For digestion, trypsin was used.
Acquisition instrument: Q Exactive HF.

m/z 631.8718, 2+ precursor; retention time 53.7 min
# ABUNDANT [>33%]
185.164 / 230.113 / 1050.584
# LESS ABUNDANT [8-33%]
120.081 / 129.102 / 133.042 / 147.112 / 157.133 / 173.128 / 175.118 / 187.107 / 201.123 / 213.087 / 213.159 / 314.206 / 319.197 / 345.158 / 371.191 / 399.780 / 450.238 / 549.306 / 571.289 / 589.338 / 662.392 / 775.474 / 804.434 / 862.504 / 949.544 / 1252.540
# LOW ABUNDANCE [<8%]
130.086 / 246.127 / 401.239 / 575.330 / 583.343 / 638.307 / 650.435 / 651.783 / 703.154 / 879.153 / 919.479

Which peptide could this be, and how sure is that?
IVTSSILVMTAK, 99%

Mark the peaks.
[(147.11, "y1+"), (319.20, "y3+"), (450.24, "y4+"), (549.31, "y5+"), (662.39, "y6+"), (775.47, "y7+"), (862.50, "y8+"), (949.54, "y9+"), (1050.58, "y10+"), (575.33, "y11++"), (213.16, "b2+"), (314.21, "b3+"), (401.24, "b4+"), (129.10, "y1-H2O+"), (130.09, "y1-NH3+"), (201.12, "y2-NH3+"), (583.34, "b6-H2O+"), (185.16, "a2+")]

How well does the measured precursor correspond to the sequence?
The error is -2.0 ppm, given a calculated m/z of 631.8731.